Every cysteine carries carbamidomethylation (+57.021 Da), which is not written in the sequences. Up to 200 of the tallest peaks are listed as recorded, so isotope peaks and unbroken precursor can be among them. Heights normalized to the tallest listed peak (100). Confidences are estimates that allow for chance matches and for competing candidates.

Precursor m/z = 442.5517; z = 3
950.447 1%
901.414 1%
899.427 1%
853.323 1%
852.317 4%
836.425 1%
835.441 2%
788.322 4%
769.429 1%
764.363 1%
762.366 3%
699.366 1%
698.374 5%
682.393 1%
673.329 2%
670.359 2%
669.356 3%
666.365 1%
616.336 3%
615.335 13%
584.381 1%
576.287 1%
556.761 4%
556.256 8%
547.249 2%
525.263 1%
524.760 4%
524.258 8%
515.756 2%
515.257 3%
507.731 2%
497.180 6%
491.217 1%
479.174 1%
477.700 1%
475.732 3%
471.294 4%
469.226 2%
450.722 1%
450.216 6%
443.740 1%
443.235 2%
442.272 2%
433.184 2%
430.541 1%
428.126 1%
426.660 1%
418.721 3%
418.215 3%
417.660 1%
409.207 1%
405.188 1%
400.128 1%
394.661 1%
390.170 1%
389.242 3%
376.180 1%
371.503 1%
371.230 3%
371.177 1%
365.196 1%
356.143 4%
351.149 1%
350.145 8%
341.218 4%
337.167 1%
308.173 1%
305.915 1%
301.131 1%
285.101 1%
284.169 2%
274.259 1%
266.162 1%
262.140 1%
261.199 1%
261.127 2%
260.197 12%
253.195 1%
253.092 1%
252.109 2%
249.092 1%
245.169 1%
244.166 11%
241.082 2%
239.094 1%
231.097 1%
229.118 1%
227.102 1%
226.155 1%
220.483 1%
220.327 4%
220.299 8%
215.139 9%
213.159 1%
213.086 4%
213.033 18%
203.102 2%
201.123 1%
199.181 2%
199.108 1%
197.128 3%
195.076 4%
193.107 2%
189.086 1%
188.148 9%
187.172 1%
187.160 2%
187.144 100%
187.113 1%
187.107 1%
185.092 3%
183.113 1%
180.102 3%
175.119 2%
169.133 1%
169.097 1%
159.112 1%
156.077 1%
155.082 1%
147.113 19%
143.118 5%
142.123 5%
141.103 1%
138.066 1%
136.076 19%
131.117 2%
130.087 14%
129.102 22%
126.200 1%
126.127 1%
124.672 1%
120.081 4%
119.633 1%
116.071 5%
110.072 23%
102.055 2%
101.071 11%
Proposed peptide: TLPDHM(ox)PEELK
P(correct): 0.99
PTMs: oxidation on M6; Formula: C57H92N14O20S; Calculated mass: 1324.6333 Da; Explained intensity: 60%; Bonds covered: 8 of 10; Protein match: Nervana 3, isoform E (nrv3, M9PDX8); Taxon: Drosophila melanogaster; Neutral mass: 1324.633 Da
Ions assigned: 102.055 = immonium E | 110.072 = immonium H | 129.102 = y1-H2O+ | 130.087 = y1-NH3+ | 147.113 = y1+ | 185.092 = int(PD-CO) | 187.144 = a2+ | 188.148 = a2+ isotope | 197.128 = b2-H2O+ | 199.108 = int(PE-CO) | 213.086 = int(PD) | 215.139 = b2+ | 227.102 = int(PE) | 253.092 = int(DH) | 260.197 = y2+ | 261.199 = y2+ isotope | 285.101 = int(HM(ox)) | 308.173 = y5++ | 350.145 = int(PDH) | 351.149 = int(PDH) isotope | 356.143 = int(PEE) | 371.177 = y9+++ | 371.230 = y3-H2O+ | 389.242 = y3+ | 400.128 = int(DHM(ox)) | 409.207 = b4-H2O+ | 450.216 = y7++ | 450.722 = y7++ isotope | 469.226 = int(PEEL) | 475.732 = y8-CH4SO++ | 497.180 = int(PDHM(ox)) | 507.731 = y8++ | 524.258 = y9-CH4SO++ | 524.760 = y9-CH4SO++ isotope | 525.263 = y9-CH4SO++ 2nd isotope | 547.249 = y9-H2O++ | 556.256 = y9++ | 556.761 = y9++ isotope | 615.335 = y5+ | 616.336 = y5+ isotope | 698.374 = y6-CH4SO+ | 762.366 = y6+ | 899.427 = y7+

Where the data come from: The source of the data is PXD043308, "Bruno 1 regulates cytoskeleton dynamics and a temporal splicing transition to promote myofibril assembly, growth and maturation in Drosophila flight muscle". The sample material stems from Drosophila melanogaster. Sample details: material: flight muscle. Cleavage enzyme: trypsin. Recorded with HCD fragmentation (instrument: Q Exactive HF).